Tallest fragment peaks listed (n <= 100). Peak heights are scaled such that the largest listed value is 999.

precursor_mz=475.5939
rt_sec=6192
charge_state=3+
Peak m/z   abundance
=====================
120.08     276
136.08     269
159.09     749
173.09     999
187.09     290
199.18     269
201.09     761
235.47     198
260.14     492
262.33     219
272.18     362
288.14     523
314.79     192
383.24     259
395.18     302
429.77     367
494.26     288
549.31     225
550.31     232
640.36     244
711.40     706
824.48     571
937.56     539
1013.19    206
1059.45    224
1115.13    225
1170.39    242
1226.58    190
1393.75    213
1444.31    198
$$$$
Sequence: AETWLLAAWHVK (high)
Modifications: none
Precursor mass error: -0.9 ppm
Intensity explained: 59%
Bond coverage: 6 of 11
Protein match: RecQ-mediated genome instability protein 1 (RMI1, Q9H9A7)
Residues: 10-21
Precursor neutral mass: 1423.760 Da
Residues the ladder does not order: A1-E2, T3-W4, A8-W9, H10-K12
Peak labels:
ion	m/z
y3	383.24
y5	640.36
y6	711.40
y7	824.48
y8	937.56
b2	201.09
a2	173.09
internal TW-CO	260.14
internal TW	288.14
internal AWH	395.18
internal AWHV	494.26
imm W	159.09

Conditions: Sampled organism(s): Homo sapiens. Sample details: strain: MDA-MB-231; material: cell lysate; extract: RNA pull-down with biotinylated antisense probe, on-bead tryptic digest. Protein digestion was performed with trypsin. Fragment spectra were generated by HCD and measured on Orbitrap Exploris 480.